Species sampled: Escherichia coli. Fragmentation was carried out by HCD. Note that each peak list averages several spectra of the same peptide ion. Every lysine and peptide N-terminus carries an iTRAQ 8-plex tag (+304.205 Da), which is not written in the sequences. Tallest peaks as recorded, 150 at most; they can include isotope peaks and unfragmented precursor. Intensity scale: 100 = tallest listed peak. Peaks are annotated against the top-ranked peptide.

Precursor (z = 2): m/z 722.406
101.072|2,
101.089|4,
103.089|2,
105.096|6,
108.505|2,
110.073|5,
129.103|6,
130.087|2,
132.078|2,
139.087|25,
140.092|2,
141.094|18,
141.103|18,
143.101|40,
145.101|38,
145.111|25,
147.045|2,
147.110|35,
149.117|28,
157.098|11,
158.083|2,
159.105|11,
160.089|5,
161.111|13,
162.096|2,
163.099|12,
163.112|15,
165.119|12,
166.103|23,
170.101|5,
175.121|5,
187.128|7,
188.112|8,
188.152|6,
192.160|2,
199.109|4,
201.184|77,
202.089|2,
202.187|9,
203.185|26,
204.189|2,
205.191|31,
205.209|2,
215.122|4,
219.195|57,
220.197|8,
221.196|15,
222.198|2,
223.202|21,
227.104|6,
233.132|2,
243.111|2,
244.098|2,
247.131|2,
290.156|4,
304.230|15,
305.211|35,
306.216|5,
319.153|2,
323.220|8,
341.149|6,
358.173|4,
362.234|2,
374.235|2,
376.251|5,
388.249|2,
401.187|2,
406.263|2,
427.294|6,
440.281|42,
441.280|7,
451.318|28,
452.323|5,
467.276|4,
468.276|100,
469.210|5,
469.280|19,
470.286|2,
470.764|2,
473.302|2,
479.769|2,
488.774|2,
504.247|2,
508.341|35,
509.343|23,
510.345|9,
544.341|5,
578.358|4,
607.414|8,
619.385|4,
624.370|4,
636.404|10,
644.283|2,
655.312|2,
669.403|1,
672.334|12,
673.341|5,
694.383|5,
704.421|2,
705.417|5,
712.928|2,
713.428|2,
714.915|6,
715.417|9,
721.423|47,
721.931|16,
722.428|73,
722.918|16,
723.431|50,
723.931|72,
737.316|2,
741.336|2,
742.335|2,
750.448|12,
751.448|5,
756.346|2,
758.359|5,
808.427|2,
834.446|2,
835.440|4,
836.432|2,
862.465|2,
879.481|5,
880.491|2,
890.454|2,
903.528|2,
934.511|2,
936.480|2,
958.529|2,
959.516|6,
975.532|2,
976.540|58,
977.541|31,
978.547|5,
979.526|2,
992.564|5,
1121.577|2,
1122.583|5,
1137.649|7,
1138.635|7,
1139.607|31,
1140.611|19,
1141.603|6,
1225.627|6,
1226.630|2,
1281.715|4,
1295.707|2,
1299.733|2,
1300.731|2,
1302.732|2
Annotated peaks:
| m/z | ion |
|---|---|
| 468.276 | b1 |
| 976.540 | y6 |
| 440.281 | a1 |
| 305.211 | tag ion |
| 508.341 | y2 |
| 977.541 | y6 isotope |
| 451.318 | y1 |
| 509.343 | y2 isotope |
| 469.280 | b1 isotope |
| 750.448 | y4 |
| 636.404 | y3 |
| 510.345 | y2 2nd isotope |
| 441.280 | a1 isotope |
| 341.149 | int. PEN |
| 959.516 | y6-17 |
| 452.323 | y1 isotope |
| 469.210 | int. PENQ |
| 694.383 | b3 |
| 978.547 | y6 2nd isotope |
| 751.448 | y4 isotope |
| 306.216 | tag ion isotope |
| 879.481 | y5 |
| 619.385 | y3-17 |
| 488.774 | y6^2 |
| 862.465 | y5-17 |
| 958.529 | y6-18 |
| 101.072 | Imm-Q |
| 808.427 | b4 |
| 470.286 | b1 2nd isotope |
| 936.480 | b5 |
| 880.491 | y5 isotope |
| 479.769 | y6-18^2 |
Proposed sequence: YPENQGK
Probability correct: 99%
Elemental formula: C50[13C]14H102N16[15N]2O19
Theoretical neutral mass: 1442.7979 Da
Share of listed intensity explained: 28%
Protein's organism: Escherichia coli
Stretches of unproven order: none